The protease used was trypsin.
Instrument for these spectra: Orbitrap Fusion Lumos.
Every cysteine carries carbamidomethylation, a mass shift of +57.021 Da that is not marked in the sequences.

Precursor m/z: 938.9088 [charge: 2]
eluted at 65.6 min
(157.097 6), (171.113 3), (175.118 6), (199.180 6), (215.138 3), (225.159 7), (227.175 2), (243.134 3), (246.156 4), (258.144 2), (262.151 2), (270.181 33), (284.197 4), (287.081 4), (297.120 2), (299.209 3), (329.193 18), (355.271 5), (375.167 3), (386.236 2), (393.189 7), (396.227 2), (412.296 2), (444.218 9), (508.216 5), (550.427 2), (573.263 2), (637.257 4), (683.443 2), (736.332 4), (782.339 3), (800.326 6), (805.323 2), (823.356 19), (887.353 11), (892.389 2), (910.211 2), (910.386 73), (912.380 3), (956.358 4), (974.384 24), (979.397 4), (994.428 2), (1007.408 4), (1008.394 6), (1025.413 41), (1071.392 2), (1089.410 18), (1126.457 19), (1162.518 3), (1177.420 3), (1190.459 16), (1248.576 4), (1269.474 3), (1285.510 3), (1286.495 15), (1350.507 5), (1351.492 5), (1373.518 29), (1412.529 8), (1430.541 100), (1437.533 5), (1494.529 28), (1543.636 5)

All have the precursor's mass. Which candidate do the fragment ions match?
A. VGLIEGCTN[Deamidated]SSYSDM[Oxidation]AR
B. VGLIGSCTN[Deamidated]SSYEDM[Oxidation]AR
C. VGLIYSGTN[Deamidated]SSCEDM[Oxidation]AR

Answer: B (VGLIGSCTN[Deamidated]SSYEDM[Oxidation]AR). b and y ion matches: 7 for A, 15 for B and 8 for C.

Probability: 99%
Ion assignments:
157.097,b2
175.118,y1
246.156,y2
258.144,internal IGS
270.181,b3
284.197,internal GLI
329.193,y3-CH4SO
393.189,y3
444.218,y4-CH4SO
508.216,y4
573.263,y5-CH4SO
637.257,y5
800.326,y6
823.356,y7-CH4SO
887.353,y7
910.386,y8-CH4SO
974.384,y8
1025.413,y9-CH4SO
1071.392,y9-H2O
1089.410,y9
1126.457,y10-CH4SO
1190.459,y10
1286.495,y11-CH4SO
1350.507,y11
1373.518,y12-CH4SO
1430.541,y13-CH4SO
1437.533,y12
1494.529,y13
1543.636,y14-CH4SO